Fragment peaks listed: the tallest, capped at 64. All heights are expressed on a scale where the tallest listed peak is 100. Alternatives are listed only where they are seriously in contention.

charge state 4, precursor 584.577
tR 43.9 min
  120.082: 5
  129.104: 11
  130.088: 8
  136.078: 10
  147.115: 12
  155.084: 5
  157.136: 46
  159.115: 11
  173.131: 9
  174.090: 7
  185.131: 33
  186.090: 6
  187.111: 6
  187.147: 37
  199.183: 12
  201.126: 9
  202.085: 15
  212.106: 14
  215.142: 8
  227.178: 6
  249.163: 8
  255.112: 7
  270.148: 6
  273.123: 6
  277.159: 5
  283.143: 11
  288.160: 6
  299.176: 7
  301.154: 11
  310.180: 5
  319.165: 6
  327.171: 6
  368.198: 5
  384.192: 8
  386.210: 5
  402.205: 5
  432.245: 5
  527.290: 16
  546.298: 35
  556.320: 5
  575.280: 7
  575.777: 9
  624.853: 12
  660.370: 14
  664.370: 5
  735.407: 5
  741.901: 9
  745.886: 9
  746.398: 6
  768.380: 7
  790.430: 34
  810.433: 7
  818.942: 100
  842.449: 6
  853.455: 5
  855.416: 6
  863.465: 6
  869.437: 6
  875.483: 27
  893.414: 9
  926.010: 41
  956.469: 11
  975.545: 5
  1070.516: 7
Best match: LANSVTIGPYAHLRPQANLGDK 99%
Share of listed intensity explained: 77%
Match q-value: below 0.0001
Residues the ladder does not order: L1-A2, L13-R14, P15-A17, N18-L19, G20-D21
Fragment matches: y1 at 147.115; y3 at 319.165; y5 at 546.298; y8 at 842.449; y10++ at 556.320; y11++ at 624.853; y12++ at 660.370; y13++ at 741.901; y14++ at 790.430; y14+++ at 527.290; y15++ at 818.942; y16++ at 875.483; y17++ at 926.010; y18++ at 975.545; b2 at 185.131; b3 at 299.176; b4 at 386.210; y1-H2O at 129.104; y1-NH3 at 130.088; y3-H2O at 301.154; y15-NH3++ at 810.433; b4-H2O at 368.198; a2 at 157.136; internal GP at 155.084; internal SV-CO at 159.115; internal VT-CO at 173.131; internal NS-CO at 174.090; internal AN at 186.090; internal SV at 187.111; internal TI-CO at 187.147; internal VT at 201.126; internal NS at 202.085; internal TI at 215.142; internal ANS-H2O at 255.112; internal SVT-H2O at 270.148; internal ANS at 273.123; internal SVT at 288.160; internal NSVT at 402.205; imm. Y at 136.078

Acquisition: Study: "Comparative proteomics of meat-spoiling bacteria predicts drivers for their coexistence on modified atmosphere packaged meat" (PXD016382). The sample: material: bacterial cells; medium: meat simulation medium; time: exponential growth phase. Protein cleavage by trypsin. Acquired on Q Exactive HF-X with HCD.